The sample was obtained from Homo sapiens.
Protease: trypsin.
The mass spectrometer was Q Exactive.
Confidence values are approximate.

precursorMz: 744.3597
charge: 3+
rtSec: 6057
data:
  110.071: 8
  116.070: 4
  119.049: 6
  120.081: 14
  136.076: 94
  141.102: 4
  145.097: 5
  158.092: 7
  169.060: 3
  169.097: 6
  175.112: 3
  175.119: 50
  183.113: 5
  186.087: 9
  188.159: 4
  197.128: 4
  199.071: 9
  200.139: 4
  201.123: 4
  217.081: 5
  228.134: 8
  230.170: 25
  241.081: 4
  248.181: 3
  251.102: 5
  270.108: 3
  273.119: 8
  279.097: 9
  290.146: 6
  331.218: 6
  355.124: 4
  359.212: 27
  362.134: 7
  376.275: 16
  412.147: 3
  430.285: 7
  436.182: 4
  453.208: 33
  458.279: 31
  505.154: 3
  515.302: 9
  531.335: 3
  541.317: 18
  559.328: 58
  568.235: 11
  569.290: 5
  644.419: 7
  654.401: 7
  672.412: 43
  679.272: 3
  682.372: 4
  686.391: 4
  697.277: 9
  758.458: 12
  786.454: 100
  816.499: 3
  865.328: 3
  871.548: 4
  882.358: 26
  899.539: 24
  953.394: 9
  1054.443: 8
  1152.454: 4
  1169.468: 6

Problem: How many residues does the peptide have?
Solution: It has 17 residues.

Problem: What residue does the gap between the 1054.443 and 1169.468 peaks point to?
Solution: The gap amounts to 115.025; the matching residue is aspartate (D) at residue mass 115.027.

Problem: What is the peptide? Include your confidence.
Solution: [TMT6plex]-EVTLNLYDTAGQEDYDR 0.99

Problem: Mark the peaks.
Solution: immonium Y 136.076, y1-NH3 158.092, y1 175.119, internal-VT-H2O 183.113, internal-GQ 186.087, internal-DT-H2O 199.071, internal-LN-CO 200.139, internal-VT 201.123, internal-DT 217.081, internal-LN 228.134, whole tag 230.170, internal-YD-CO 251.102, y2-NH3 273.119, internal-YD 279.097, y2 290.146, a1 331.218, b1 359.212, a2 430.285, y3-NH3 436.182, y3 453.208, b2 458.279, a3 531.335, b3-H2O 541.317, b3 559.328, y4 568.235, a4 644.419, b4-H2O 654.401, b4 672.412, y5-H2O 679.272, y5 697.277, a5 758.458, b5 786.454, y7-NH3 865.328, a6 871.548, y7 882.358, b6 899.539, y8 953.394, y9 1054.443, y10 1169.468

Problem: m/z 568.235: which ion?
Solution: m/z 568.235 is assigned as y4, that is, the last 4 residues (DYDR), charge 1+.